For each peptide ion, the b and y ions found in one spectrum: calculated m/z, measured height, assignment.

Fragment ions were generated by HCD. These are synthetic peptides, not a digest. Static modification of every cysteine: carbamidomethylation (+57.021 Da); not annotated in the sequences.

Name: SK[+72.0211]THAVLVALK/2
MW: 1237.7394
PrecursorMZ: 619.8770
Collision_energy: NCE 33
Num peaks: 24
147.113 100 y1
260.197 59 y2
288.155 45 b2
331.234 49 y3
357.250 31 y7 2+
389.203 25 b3
405.229 21 b7 2+
425.779 29 y8 2+
430.302 17 y4
454.764 14 b8 2+
476.303 29 y9 2+
526.262 12 b4
543.386 22 y5
576.361 19 y10 2+
597.299 54 b5
642.455 18 y6
696.367 69 b6
713.492 50 y7
809.452 83 b7
850.551 51 y8
908.520 60 b8
951.599 53 y9
979.557 89 b9
1092.641 10 b10

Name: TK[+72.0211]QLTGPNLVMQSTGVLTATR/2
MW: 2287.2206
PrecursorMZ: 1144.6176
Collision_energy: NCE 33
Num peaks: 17
175.119 31 y1
302.171 100 b2
347.204 16 y3
430.230 71 b3
448.251 18 y4
543.314 18 b4
561.336 25 y5
660.404 8 y6
717.425 17 y7
818.473 19 y8
905.505 29 y9
1033.564 26 y10
1164.604 73 y11
1263.673 31 y12
1587.852 20 y15
1644.874 31 y16
1745.921 19 y17

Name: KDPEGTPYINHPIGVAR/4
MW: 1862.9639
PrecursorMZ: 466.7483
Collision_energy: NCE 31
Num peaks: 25
175.119 62 y1
235.616 4 b4 2+
244.129 30 b2
246.156 9 y2
306.695 80 y6 2+
341.182 9 b3
345.224 2 y3
375.224 26 y7 2+
402.246 49 y4
412.900 100 y11 3+
418.203 3 b11 3+
432.246 32 y8 2+
488.788 28 y9 2+
515.330 25 y5
527.246 50 b5
558.272 5 b10 2+
570.320 60 y10 2+
612.383 100 y6
618.846 82 y11 2+
628.294 54 b6
749.442 6 y7
760.381 1 b14 2+
762.402 8 y14 2+
863.485 18 y8
976.569 16 y9